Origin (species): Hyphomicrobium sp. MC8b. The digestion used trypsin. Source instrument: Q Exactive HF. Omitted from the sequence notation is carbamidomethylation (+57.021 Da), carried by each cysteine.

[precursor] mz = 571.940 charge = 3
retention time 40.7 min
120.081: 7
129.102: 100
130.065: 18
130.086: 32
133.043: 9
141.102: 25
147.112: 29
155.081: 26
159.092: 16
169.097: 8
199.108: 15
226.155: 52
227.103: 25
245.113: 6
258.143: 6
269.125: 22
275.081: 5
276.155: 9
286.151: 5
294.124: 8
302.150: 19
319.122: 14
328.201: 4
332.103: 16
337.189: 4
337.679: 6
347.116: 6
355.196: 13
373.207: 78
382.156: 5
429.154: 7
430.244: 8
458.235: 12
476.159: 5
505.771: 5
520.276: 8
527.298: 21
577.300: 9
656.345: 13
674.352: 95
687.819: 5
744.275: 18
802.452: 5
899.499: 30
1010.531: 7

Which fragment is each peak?
120.08: imm(F) | 129.10: y1-H2O+ | 130.09: y1-NH3+ | 133.04: imm(C(cam)) | 141.10: a2+ | 147.11: y1+ | 155.08: int. PG | 159.09: imm(W) | 169.10: b2+ | 199.11: int. EP-CO | 226.16: int. PK | 227.10: int. EP | 258.14: y2-H2O+ | 269.13: int. PGN | 275.08: int. NC | 276.16: y2+ | 302.15: int. PGF | 319.12: int. CW-CO | 332.10: int. GNC | 337.68: y6++ | 347.12: int. CW | 355.20: y3-H2O+ | 373.21: y3+ | 429.15: int. PGNC | 430.24: int. KPGF | 476.16: int. CWE | 505.77: y9-H2O++ | 520.28: y4+ | 527.30: int. PKPGF | 577.30: y5+ | 656.35: y6-H2O+ | 674.35: y6+ | 744.28: int. PGNCWE | 802.45: y7+ | 899.50: y8+ | 1010.53: y9-H2O+

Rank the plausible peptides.
#1 APGNCWEPKPGFPEK | 99%